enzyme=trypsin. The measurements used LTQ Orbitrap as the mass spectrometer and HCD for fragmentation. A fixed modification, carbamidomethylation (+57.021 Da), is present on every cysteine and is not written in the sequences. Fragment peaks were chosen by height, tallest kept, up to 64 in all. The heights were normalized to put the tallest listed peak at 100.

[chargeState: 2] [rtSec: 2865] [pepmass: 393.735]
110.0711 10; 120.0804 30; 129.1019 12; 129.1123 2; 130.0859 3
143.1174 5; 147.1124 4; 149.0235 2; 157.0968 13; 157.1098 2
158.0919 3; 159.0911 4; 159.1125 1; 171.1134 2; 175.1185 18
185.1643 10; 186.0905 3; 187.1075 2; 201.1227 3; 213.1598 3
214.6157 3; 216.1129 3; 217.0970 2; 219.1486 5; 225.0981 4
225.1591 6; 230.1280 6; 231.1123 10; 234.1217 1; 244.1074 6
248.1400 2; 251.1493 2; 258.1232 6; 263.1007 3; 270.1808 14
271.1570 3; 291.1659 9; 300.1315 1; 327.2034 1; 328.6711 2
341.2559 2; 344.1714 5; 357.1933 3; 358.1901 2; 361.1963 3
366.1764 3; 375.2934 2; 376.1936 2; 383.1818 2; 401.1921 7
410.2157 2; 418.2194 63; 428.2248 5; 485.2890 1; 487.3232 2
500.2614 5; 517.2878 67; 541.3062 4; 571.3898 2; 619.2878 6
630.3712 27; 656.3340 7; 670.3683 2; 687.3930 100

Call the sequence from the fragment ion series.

With a charge of 2+, the precursor at m/z 393.735 amounts to 785.455 Da as a neutral molecule.

y series | from C-terminus | start H2O + H+ (19.018):
y1 175.1185: +156.1007 = R
y2 361.1963: +186.0778 = W
y3 418.2194: +57.0231 = G
y4 517.2878: +99.0684 = V
y5 630.3712: +113.0834 = L/I
y6 687.3930: +57.0218 = G
Subtracting the last y ion from MH+: 99.07 = V

b ladder (N-terminus first), start = proton (1.007):
b ion 157.0968: +156.0895 = a gap (could be R, or G + V, in either order)
b ion 270.1808: +113.0840 = L/I

The matching peptide is VGLVGWR; 785.455 Da is its calculated mass. These steps cannot tell L from I.

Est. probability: 99%
Explained peaks: 175.1185 (y1); 361.1963 (y2); 418.2194 (y3); 517.2878 (y4); 630.3712 (y5); 687.3930 (y6); 157.0968 (b2); 270.1808 (b3); 157.1098 (y1-H2O); 158.0919 (y1-NH3); 344.1714 (y2-NH3); 401.1921 (y3-NH3); 500.2614 (y4-NH3); 670.3683 (y6-NH3); 129.1019 (a2); 143.1174 (int GL-CO); 171.1134 (int GL); 185.1643 (int LV-CO); 213.1598 (int LV); 216.1129 (int GW-CO); 244.1074 (int GW); 327.2034 (int GLVG); 129.1123 (imm. R); 159.0911 (imm. W)